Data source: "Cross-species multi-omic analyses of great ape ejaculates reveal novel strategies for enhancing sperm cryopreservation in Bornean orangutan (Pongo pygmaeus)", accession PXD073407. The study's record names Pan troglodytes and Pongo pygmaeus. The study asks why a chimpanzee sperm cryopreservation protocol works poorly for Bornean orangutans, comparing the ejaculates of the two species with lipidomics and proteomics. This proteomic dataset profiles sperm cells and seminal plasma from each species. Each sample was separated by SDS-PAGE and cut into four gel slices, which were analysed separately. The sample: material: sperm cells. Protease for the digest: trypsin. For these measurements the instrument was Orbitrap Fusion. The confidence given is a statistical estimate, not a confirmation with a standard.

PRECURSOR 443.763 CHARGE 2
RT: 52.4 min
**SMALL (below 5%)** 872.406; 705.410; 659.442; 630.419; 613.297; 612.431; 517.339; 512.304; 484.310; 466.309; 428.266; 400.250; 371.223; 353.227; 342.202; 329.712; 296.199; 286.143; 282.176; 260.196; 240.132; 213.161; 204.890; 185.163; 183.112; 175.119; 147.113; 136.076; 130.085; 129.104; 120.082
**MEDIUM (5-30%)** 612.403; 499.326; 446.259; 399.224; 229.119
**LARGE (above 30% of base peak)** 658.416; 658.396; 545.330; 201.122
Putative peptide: DLIVS(+27.99)ALK (probable)
PTMs: formylation on S5; Elemental formula: C40H71N9O13; Explained intensity: 74%; Cleavages seen: 5 of 7; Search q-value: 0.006; Neutral mass: 885.511 Da; Order not shown by the fragments: D1-L2, S5-A6
What each peak is: [(147.113, "y1+"), (260.196, "y2+"), (446.259, "y4+"), (545.330, "y5+"), (658.416, "y6+"), (329.712, "y6++"), (229.119, "b2+"), (342.202, "b3+"), (129.104, "y1-H2O+"), (130.085, "y1-NH3+"), (201.122, "a2+"), (213.161, "int. IV"), (286.143, "int. VS(+27.99)A"), (399.224, "int. IVS(+27.99)A")]